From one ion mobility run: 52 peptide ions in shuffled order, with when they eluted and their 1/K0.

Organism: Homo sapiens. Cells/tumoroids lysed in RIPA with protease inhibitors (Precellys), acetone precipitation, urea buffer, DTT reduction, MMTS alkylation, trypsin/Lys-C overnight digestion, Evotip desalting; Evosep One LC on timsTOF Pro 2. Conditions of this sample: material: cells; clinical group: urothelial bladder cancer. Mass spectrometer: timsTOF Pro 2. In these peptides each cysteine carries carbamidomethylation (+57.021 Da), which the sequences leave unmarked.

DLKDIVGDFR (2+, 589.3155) RT 33.1 min; 1/K0 = 0.893
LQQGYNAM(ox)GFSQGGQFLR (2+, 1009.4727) RT 28.5 min; 1/K0 = 1.116
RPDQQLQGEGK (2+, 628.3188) RT 6.3 min; 1/K0 = 0.859
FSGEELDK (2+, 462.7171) RT 12.5 min; 1/K0 = 0.767
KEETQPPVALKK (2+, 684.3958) RT 8.7 min; 1/K0 = 0.939
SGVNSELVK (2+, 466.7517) RT 12.2 min; 1/K0 = 0.762
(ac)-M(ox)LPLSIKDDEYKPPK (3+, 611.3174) RT 28.4 min; 1/K0 = 0.839
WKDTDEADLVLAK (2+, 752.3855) RT 24.2 min; 1/K0 = 0.983
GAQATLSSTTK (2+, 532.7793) RT 8.0 min; 1/K0 = 0.803
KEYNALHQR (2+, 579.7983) RT 6.1 min; 1/K0 = 0.879
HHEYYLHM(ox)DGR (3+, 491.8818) RT 8.3 min; 1/K0 = 0.756
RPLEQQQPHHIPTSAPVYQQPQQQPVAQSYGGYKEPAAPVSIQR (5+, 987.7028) RT 22.3 min; 1/K0 = 1.055
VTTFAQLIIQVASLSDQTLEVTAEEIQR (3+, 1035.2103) RT 42.4 min; 1/K0 = 1.202
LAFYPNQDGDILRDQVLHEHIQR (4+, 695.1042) RT 30.9 min; 1/K0 = 0.907
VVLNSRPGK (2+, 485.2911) RT 7.6 min; 1/K0 = 0.804
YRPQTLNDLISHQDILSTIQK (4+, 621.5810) RT 34.2 min; 1/K0 = 0.852
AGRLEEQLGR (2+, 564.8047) RT 10.9 min; 1/K0 = 0.846
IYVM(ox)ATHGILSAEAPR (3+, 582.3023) RT 23.6 min; 1/K0 = 0.858
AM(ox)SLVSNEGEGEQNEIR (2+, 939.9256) RT 16.1 min; 1/K0 = 1.062
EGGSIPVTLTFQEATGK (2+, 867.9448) RT 33.0 min; 1/K0 = 1.051
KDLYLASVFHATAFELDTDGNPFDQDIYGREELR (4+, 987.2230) RT 41.0 min; 1/K0 = 1.046
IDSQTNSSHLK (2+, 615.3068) RT 6.0 min; 1/K0 = 0.910
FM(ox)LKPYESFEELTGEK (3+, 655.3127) RT 33.9 min; 1/K0 = 0.890
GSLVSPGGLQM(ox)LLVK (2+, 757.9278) RT 37.2 min; 1/K0 = 1.028
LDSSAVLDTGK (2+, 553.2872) RT 17.4 min; 1/K0 = 0.842
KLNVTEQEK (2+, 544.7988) RT 6.9 min; 1/K0 = 0.823
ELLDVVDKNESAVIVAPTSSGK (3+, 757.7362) RT 31.2 min; 1/K0 = 1.015
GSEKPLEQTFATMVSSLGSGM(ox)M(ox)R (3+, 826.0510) RT 38.3 min; 1/K0 = 1.048
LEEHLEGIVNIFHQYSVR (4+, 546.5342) RT 36.4 min; 1/K0 = 0.864
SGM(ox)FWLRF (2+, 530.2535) RT 38.4 min; 1/K0 = 0.816
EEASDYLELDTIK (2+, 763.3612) RT 31.4 min; 1/K0 = 0.998
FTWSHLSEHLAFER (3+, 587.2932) RT 30.7 min; 1/K0 = 0.843
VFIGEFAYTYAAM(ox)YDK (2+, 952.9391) RT 38.8 min; 1/K0 = 1.169
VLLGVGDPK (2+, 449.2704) RT 20.9 min; 1/K0 = 0.781
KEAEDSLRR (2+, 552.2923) RT 5.4 min; 1/K0 = 0.828
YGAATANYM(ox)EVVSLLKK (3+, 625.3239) RT 33.3 min; 1/K0 = 0.824
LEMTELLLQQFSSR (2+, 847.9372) RT 41.9 min; 1/K0 = 1.049
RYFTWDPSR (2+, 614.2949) RT 22.9 min; 1/K0 = 0.877
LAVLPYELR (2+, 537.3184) RT 32.7 min; 1/K0 = 0.854
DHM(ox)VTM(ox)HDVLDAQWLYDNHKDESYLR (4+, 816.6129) RT 29.4 min; 1/K0 = 0.967
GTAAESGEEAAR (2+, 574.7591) RT 5.9 min; 1/K0 = 0.826
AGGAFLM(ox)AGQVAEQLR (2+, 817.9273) RT 31.6 min; 1/K0 = 1.076
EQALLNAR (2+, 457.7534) RT 13.8 min; 1/K0 = 0.791
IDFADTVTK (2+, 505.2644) RT 22.4 min; 1/K0 = 0.797
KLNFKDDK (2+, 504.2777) RT 10.6 min; 1/K0 = 0.810
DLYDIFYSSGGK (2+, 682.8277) RT 37.3 min; 1/K0 = 0.937
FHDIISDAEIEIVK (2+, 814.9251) RT 33.5 min; 1/K0 = 1.054
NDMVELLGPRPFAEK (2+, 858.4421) RT 32.3 min; 1/K0 = 1.100
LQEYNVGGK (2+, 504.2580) RT 11.5 min; 1/K0 = 0.786
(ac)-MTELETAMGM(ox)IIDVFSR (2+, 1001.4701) RT 42.5 min; 1/K0 = 1.221
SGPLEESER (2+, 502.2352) RT 9.5 min; 1/K0 = 0.783
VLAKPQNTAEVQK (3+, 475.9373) RT 8.2 min; 1/K0 = 0.826